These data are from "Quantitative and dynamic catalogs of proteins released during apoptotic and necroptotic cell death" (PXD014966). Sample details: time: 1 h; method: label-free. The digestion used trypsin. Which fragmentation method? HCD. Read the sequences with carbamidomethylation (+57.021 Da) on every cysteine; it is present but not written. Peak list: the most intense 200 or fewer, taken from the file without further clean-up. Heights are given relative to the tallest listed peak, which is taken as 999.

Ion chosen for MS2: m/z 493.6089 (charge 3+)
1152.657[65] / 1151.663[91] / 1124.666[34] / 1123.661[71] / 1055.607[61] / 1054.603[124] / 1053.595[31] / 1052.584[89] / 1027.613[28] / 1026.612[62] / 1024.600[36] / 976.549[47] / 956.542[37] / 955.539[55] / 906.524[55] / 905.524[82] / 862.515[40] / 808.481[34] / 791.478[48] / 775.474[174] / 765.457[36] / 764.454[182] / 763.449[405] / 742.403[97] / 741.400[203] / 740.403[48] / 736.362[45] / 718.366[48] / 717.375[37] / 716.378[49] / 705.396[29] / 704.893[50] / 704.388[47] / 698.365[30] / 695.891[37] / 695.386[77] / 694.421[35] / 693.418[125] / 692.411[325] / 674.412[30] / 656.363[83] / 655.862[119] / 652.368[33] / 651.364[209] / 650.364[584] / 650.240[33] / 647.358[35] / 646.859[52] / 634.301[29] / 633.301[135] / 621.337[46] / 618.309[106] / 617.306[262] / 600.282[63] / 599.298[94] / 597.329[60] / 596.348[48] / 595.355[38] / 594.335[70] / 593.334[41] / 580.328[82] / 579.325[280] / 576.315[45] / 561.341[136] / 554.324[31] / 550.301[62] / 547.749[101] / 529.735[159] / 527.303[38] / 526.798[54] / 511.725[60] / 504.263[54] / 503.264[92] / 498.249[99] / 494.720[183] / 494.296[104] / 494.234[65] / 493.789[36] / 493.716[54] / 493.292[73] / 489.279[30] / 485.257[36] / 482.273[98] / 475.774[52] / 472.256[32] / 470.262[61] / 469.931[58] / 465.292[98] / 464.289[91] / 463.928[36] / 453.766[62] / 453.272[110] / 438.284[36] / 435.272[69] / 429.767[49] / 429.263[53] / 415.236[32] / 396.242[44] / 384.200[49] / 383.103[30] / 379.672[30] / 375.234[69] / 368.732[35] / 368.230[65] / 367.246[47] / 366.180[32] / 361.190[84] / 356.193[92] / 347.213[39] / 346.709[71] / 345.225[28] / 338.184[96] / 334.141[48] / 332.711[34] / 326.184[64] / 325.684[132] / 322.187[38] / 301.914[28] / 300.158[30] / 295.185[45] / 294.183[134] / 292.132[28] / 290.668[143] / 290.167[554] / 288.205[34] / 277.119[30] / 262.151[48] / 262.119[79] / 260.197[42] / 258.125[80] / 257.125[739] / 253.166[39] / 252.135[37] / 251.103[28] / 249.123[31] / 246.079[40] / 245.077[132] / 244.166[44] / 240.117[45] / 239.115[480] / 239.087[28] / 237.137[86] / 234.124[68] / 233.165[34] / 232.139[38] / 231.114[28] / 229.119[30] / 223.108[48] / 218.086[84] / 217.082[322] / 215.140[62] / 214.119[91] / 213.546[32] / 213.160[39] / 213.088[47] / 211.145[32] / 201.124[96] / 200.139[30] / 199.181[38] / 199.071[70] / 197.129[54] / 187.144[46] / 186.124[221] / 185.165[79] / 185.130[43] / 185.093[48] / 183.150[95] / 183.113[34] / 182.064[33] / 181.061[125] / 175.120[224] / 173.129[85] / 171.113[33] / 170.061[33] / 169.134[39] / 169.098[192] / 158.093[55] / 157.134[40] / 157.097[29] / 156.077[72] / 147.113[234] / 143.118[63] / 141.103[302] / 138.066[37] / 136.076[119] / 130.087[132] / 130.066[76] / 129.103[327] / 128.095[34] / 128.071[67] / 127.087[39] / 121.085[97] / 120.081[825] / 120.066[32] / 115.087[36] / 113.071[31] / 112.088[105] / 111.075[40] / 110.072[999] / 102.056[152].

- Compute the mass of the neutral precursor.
  1477.805 Da [(m/z − 1.00728) × 3].

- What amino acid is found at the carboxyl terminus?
  Threonine, symbol T.

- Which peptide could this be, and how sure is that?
  APIRPDIVNFVHT, probability 0.99

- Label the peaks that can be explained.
  y1-H2O+ (102.06) | imm. H (110.07) | imm. H 13C (111.08) | imm. R-NH3 (112.09) | y1+ (120.07) | imm. F (120.08) | imm. F 13C (121.09) | a2+ (141.10) | b2+ (169.10) | int. PI-CO (183.15) | int. PD-CO (185.09) | int. IV-CO (185.17) | int. VN-CO (186.12) | int. DI-CO (201.12) | int. PI (211.15) | int. PD (213.09) | int. IV (213.16) | int. VN (214.12) | int. DI (229.12) | int. NF-CO (234.12) | int. VH (237.14) | y2-H2O+ (239.12) | y2-H2O+ 13C (240.12) | y4++ (252.14) | y2+ (257.13) | int. NF (262.12) | b6++ (325.68) | b6++ 13C (326.18) | y3-H2O+ (338.18) | y3+ (356.19) | int. VNF (361.19) | int. PIR (367.25) | y7++ (415.24) | b4+ (438.28) | y12+++ (469.93) | y12+++ 13C (470.26) | int. IRPD (482.27) | y4-H2O+ (485.26) | int. NFVH (498.25) | y4+ (503.26) | y4+ 13C (504.26) | int. PIRPD (579.33) | int. PIRPD 13C (580.33) | y5-H2O+ (599.30) | y5-NH3+ (600.28) | y5+ (617.31) | y5+ 13C (618.31) | y11-H2O++ (646.86) | y11-H2O++ 13C (647.36) | b6+ (650.36) | b6+ 13C (651.36) | b6+ 13C2 (652.37) | y11++ (655.86) | y11++ 13C (656.36) | int. PIRPDI (692.41) | int. PIRPDI 13C (693.42) | int. PIRPDI 13C2 (694.42) | y12-H2O++ (695.39) | y12-H2O++ 13C (695.89) | y6-H2O+ (698.37) | y12++ (704.39) | y12++ 13C (704.89) | y12++ 13C2 (705.40) | y6+ (716.38) | y6+ 13C (717.38) | b7+ (763.45) | b7+ 13C (764.45) | b7+ 13C2 (765.46) | b8+ (862.52) | b9+ (976.55)